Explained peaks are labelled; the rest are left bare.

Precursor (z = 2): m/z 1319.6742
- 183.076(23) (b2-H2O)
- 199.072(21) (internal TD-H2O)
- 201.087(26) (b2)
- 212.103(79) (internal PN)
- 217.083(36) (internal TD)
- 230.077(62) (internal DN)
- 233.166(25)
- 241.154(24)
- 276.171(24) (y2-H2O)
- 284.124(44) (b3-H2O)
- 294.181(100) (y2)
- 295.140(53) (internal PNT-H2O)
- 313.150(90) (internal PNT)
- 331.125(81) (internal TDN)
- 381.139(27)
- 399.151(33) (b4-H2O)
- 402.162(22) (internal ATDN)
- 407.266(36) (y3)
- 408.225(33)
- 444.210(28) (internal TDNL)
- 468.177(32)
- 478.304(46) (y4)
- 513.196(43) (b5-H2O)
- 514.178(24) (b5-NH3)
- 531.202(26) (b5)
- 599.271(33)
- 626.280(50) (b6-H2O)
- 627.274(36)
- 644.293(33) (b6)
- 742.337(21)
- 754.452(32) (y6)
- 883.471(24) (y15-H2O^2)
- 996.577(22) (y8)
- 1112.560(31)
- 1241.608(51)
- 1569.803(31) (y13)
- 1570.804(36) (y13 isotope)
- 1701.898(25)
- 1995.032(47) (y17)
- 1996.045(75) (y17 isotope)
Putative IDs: {"EATDNLPNTLSNDEKLELYALFK": "very likely, 90%"}
Molecular formula: C117H184N28O41
Error: +6.2 ppm
Bonds covered: 9 of 22
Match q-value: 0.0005
From protein: Uncharacterized protein (CHLRE_02g118850v5, A8JGS4)
Measured neutral mass: 2637.334 Da
Residues the ladder does not order: E1-A2, T3-N5, P7-L10, S11-K15, L16-E17, L18-Y19, F22-K23

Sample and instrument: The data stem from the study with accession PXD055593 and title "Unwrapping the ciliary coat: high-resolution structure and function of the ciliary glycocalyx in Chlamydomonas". The material is from Chlamydomonas reinhardtii. Sample conditions: strain: M32; genotype: wild type; material: isolated cilia. The digest was prepared with trypsin. The peptide ions were fragmented by HCD; the mass spectrometer was Q Exactive HF.